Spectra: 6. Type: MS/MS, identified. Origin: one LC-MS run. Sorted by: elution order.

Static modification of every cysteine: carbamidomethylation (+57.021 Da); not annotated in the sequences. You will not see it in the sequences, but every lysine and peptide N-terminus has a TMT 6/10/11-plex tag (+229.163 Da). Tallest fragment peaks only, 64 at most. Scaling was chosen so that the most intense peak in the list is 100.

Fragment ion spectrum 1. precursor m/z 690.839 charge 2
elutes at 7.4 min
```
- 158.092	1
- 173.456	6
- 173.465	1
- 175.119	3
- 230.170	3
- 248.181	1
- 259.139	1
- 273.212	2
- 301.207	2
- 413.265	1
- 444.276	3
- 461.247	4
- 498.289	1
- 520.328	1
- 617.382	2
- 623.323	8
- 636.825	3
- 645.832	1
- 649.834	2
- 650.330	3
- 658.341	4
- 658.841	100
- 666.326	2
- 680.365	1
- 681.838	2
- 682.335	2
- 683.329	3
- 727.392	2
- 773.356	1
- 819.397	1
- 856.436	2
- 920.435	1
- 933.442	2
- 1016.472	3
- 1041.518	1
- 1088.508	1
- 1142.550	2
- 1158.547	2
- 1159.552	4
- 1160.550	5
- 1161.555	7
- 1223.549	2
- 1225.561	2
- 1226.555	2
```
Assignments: y(1) +R (175.119); y(4) +NAT (461.247); y(7) +TQE (819.397); y(8) +N (933.442); b(1) +A (301.207); b(6) (920.435); y(1)-NH3 (158.092); y(2)-NH3 (259.139); b(3)-CH4SO (498.289); b(5)-CH4SO (727.392); b(6)-CH4SO (856.436); b(7)-H2O (1016.472); b(8)-CH4SO (1041.518); a(1) (273.212); p-CH4SO(2+) (658.841); p-H2O(2+) (681.838); tag ion (230.170); p-H2O(2+) isotope (682.335)
Match: AM[+15.9949]NTQENATR
Confidence in the match: 90%
Intensity explained: 65% | Observed mass: 1379.663 Da

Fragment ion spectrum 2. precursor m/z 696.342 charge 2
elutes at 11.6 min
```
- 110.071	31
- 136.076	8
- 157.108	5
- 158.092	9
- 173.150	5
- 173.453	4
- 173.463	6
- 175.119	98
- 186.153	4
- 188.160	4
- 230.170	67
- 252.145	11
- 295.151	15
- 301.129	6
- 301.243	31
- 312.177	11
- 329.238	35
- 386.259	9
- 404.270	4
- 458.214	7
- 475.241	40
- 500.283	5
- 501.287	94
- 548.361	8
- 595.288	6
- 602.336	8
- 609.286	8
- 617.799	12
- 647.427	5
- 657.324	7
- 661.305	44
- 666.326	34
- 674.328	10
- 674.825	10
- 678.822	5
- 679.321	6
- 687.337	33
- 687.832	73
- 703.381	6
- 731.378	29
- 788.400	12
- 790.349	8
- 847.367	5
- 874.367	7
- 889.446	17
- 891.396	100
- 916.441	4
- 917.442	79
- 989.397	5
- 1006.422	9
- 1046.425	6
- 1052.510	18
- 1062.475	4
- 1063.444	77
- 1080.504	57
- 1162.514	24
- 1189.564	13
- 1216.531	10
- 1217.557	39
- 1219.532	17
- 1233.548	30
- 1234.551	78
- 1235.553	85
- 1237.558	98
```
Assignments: y(1) +R (175.119); y(2) +H (312.177); y(3) +Y (475.241); y(5) +GE (661.305); y(6) +E (790.349); y(7) +T (891.396); y(8) +D (1006.422); y(9) +G (1063.444); b(1) +V (329.238); b(2) +G (386.259); b(3) +D (501.287); b(4) +T (602.336); b(5) +E (731.378); b(6) +G (788.400); b(7) +E (917.442); b(8) +Y (1080.504); b(9) +H (1217.557); b(9)(2+) (609.286); y(1)-H2O (157.108); y(1)-NH3 (158.092); y(2)-NH3 (295.151); y(3)-NH3 (458.214); y(7)-NH3 (874.367); y(8)-NH3 (989.397); y(9)-NH3 (1046.425); a(1) (301.243); a(5) (703.381); a(7) (889.446); a(8) (1052.510); a(9) (1189.564); p-H2O(2+) (687.337); p-NH3(2+) (687.832); internal YH (301.129); immonium H (110.071); immonium Y (136.076); tag ion (230.170)
Match: VGDTEGEYHR
Confidence in the match: 99%
Intensity explained: 69% | Observed mass: 1390.669 Da

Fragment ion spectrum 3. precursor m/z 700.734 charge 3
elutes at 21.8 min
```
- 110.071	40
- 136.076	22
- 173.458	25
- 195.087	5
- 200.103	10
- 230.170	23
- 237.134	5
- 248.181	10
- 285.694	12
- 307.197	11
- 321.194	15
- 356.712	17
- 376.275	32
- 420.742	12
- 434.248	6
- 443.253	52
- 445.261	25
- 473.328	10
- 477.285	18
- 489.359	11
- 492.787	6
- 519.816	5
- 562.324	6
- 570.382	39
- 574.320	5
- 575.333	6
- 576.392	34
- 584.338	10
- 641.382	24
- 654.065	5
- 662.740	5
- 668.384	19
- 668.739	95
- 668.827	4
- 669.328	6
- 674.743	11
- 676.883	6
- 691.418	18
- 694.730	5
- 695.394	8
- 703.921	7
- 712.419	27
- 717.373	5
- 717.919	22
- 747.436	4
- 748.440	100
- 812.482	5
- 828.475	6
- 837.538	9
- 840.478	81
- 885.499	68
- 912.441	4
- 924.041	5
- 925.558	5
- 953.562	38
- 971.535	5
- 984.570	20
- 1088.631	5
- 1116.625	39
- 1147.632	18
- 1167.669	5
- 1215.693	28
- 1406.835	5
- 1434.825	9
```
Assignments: y(1) +K (376.275); y(2) +L (489.359); y(3) +S (576.392); y(4) +D (691.418); y(5) +G (748.440); y(6) +H (885.499); y(6)(2+) (443.253); y(7) +V (984.570); y(7)(2+) (492.787); y(8) +Y (1147.632); y(8)(2+) (574.320); y(13)(2+) (828.475); b(2) +SQ (445.261); b(4) +PV (641.382); b(5) +A (712.419); b(6) +Q (840.478); b(7) +I (953.562); b(8) +Y (1116.625); b(9) +V (1215.693); b(10)(2+) +H (676.883); y(6)-H2O(2+) (434.248); b(5)-NH3 (695.394); a(6) (812.482); a(8) (1088.631); p-H2O(3+) (694.730); internal HG (195.087); internal AQ (200.103); internal VH (237.134); immonium H (110.071); immonium Y (136.076); tag ion (230.170)
Match: SQPVAQIYVHGDSLK
Confidence in the match: 99%
Intensity explained: 64% | Observed mass: 2099.180 Da

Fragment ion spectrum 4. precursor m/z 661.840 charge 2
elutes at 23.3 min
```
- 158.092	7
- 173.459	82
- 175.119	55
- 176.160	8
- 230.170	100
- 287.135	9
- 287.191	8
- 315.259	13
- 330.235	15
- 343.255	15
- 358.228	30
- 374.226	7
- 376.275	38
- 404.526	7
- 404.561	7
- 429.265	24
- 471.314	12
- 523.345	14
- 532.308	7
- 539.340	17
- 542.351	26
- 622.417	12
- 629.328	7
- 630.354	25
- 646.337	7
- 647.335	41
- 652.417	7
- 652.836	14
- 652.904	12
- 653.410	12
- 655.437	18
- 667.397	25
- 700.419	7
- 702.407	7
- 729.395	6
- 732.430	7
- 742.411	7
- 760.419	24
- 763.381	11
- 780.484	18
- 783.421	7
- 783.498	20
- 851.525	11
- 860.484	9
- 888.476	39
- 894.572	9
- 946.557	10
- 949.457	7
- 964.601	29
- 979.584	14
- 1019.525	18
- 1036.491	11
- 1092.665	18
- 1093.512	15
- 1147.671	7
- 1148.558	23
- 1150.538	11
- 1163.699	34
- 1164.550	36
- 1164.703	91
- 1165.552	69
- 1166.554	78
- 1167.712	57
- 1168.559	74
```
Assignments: y(1) +R (175.119); y(6) (763.381); y(7) +W (949.457); y(8) +S (1036.491); b(1) +G (287.191); b(2) +S (374.226); b(4) +WS (647.335); b(5) +I (760.419); b(6) +Q (888.476); b(7) +M (1019.525); b(8) +E (1148.558); y(1)-NH3 (158.092); y(2)-NH3 (287.135); b(4)-H2O (629.328); b(5)-H2O (742.411); a(3) (532.308); a(6) (860.484); p-H2O(2+) (652.836); tag ion (230.170)
Match: GSWSIQMER
Confidence in the match: 99%
Intensity explained: 27% | Observed mass: 1321.665 Da
Probable co-eluting peptide: QALLQYK, 2+, precursor 661.42. Ions: y(1) (376.275); b(2) (429.265); y(2) (539.340); b(3) (542.351); b(4) (655.437); y(3) (667.397); y(4) (780.484); b(5) (783.498); b(6) (946.557); y(6) (964.601)

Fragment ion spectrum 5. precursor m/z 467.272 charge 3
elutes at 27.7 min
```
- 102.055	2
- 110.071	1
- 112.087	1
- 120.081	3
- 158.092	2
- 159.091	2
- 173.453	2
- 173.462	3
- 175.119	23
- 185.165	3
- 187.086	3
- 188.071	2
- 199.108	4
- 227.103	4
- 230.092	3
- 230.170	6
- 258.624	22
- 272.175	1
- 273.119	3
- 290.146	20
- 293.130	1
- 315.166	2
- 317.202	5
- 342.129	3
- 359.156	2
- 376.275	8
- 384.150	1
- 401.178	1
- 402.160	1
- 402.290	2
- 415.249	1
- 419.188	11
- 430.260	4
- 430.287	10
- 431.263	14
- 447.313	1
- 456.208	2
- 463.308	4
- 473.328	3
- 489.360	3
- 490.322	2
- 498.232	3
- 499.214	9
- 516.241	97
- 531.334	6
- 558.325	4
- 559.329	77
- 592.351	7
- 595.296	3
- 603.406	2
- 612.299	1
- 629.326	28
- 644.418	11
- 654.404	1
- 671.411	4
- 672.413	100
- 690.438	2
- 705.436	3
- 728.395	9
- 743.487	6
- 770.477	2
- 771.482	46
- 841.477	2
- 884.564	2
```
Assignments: y(1) +R (175.119); y(2) +D (290.146); y(3) +E (419.188); y(4) +P (516.241); y(4)(2+) (258.624); y(5) +L (629.326); y(5)(2+) (315.166); y(6) +V (728.395); y(7) +L (841.477); b(1) +S (317.202); b(2) +I (430.287); b(3) +E (559.329); b(4) +L (672.413); b(5) +V (771.482); b(6) +L (884.564); y(1)-NH3 (158.092); y(2)-NH3 (273.119); y(3)-H2O (401.178); y(3)-NH3 (402.160); y(4)-H2O (498.232); y(4)-NH3 (499.214); y(5)-NH3 (612.299); b(4)-H2O (654.404); a(2) (402.290); a(3) (531.334); a(4) (644.418); a(5) (743.487); internal PE-CO (199.108); internal PE (227.103); internal PED (342.129); immonium E (102.055); immonium R-NH3 (112.087); tag ion (230.170)
Match: SIELVLPEDR
Confidence in the match: 99%
Intensity explained: 84% | Observed mass: 1398.794 Da

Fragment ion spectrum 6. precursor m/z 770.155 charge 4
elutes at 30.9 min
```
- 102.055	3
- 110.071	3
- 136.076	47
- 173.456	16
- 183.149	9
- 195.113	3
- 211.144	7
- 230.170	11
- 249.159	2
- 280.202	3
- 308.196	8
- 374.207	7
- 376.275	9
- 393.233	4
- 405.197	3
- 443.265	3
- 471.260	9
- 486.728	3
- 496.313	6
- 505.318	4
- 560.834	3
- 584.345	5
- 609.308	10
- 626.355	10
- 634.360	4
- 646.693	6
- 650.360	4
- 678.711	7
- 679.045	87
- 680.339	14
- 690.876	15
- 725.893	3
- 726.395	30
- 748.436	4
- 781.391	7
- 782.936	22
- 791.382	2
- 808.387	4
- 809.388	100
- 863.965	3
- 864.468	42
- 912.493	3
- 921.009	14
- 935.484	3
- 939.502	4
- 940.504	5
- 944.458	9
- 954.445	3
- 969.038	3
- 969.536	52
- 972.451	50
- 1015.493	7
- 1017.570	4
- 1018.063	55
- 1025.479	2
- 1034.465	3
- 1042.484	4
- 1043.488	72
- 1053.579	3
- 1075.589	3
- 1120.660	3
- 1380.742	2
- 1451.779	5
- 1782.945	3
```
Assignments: y(1) +K (376.275); y(2) +E (505.318); y(3) +E (634.360); y(4)(2+) +K (496.313); y(5) +E (1120.660); y(5)(2+) (560.834); y(6)(2+) +M (626.355); y(7) +E (1380.742); y(7)(2+) (690.876); y(8) +A (1451.779); y(8)(2+) (726.395); y(9)(2+) +I (782.936); y(10)(2+) +Y (864.468); y(11)(2+) +I (921.009); y(12)(2+) +P (969.536); y(12)(3+) (646.693); y(13)(2+) +P (1018.063); y(13)(3+) (679.045); y(14)(2+) +A (1053.579); b(1) +Y (393.233); b(3) +SE (609.308); b(4) +A (680.339); b(5) +E (809.388); b(6) +Y (972.451); b(7) +A (1043.488); y(11)-NH3(2+) (912.493); b(5)-H2O (791.382); b(6)-H2O (954.445); b(7)-H2O (1025.479); a(5) (781.391); a(6) (944.458); a(7) (1015.493); internal PI-CO (183.149); internal PP (195.113); internal PI (211.144); internal PPI (308.196); internal PIY (374.207); internal PPIY (471.260); internal PPIYI (584.345); immonium E (102.055); immonium Y (136.076); tag ion (230.170)
Match: YSEAEYAPPIYIAEMEKEEK
Confidence in the match: 99%
Intensity explained: 89% | Observed mass: 3076.591 Da

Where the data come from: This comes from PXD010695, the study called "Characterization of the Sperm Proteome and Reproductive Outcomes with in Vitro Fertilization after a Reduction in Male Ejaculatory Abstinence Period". Species: Homo sapiens. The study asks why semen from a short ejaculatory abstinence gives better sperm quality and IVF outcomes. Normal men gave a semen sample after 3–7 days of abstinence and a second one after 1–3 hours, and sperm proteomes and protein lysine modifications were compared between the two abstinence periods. Experimental condition: material: sperm from semen; clinical group: normal. Proteins were cut into peptides with trypsin. These are HCD spectra acquired on Orbitrap Fusion.